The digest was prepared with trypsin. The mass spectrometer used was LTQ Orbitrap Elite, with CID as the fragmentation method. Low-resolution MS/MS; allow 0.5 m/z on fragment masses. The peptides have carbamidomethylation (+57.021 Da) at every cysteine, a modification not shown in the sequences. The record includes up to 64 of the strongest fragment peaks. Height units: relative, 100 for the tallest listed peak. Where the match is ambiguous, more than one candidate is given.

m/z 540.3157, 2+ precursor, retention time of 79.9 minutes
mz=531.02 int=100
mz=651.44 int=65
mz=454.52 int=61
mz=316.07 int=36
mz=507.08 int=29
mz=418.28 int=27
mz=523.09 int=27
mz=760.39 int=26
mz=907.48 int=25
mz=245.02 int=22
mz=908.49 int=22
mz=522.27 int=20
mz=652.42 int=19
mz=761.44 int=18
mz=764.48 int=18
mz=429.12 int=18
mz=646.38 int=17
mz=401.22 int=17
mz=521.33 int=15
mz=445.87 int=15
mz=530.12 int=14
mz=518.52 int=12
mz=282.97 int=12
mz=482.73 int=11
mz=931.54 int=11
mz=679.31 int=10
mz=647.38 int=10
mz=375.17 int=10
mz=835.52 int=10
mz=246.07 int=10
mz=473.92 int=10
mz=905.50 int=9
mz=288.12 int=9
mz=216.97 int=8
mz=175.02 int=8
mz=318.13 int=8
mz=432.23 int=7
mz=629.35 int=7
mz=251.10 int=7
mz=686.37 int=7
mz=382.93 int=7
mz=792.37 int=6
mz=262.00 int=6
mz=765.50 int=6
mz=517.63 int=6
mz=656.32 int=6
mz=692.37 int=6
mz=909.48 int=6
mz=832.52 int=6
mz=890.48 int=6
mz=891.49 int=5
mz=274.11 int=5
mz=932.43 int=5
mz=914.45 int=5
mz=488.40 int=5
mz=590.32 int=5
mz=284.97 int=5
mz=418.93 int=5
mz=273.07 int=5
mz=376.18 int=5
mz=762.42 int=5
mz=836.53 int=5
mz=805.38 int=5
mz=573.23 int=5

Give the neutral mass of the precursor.
1078.617 Da, i.e. (m/z − 1.00728) × 2.

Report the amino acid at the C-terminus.
That is arginine (R).

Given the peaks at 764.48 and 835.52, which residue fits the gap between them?
The separation is 71.04, consistent with alanine (A) at residue mass 71.04.

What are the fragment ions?
531.02 is p-H2O(2+), 651.44 is y5, 316.07 is b3, 418.28 is y7(2+), 245.02 is b2, 652.42 is y5 isotope, 764.48 is y6, 429.12 is b4, 401.22 is y3, 482.73 is y8(2+), 679.31 is b6, 835.52 is y7, 905.50 is b8, 288.12 is y2 or a3, 216.97 is a2, 175.02 is y1, 792.37 is b7, 765.50 is y6 isotope, 836.53 is y7 isotope

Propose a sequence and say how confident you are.
1. DEAILHIIR: 99%

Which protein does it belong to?
Lon protease (lon, A0A7V9Z442), residues 524 to 532.

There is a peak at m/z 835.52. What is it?
The annotation at m/z 835.52 is y7, which stands for the last 7 residues (AILHIIR), charge 1+.

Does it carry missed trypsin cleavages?
No missed cleavages.